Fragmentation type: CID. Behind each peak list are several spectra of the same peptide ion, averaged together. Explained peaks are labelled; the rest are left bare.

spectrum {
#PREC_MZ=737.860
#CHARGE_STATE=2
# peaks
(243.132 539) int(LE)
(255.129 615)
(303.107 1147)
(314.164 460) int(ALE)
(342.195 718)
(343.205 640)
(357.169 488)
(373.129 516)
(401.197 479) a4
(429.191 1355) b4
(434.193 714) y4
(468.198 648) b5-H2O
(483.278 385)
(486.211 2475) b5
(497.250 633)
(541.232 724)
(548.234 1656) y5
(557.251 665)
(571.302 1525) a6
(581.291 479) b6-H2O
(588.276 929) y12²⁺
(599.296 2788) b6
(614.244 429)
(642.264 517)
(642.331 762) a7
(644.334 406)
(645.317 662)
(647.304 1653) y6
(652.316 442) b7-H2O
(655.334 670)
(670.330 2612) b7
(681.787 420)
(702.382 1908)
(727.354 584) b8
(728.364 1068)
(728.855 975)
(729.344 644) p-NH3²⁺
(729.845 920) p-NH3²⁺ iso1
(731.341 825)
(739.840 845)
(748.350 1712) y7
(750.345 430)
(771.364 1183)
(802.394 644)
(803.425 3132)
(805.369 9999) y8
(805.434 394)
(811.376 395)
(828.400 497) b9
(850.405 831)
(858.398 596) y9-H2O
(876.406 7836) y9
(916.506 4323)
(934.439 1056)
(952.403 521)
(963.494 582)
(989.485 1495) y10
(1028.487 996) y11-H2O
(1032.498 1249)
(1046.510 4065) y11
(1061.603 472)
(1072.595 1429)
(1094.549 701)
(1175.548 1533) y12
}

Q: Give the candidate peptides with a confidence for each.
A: DALEGLAGTVNSGDR 99%

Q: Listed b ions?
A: b4, b5, b6, b7, b8 and b9.

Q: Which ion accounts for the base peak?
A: The peak at m/z 805.369 is y8: the last 8 residues (GTVNSGDR), charge 1+.

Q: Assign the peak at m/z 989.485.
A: The ion y10 gives the peak at m/z 989.485; it corresponds to the last 10 residues (LAGTVNSGDR), charge 1+.

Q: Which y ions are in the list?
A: y4, y5, y6, y7, y8, y9, y10, y11 and y12.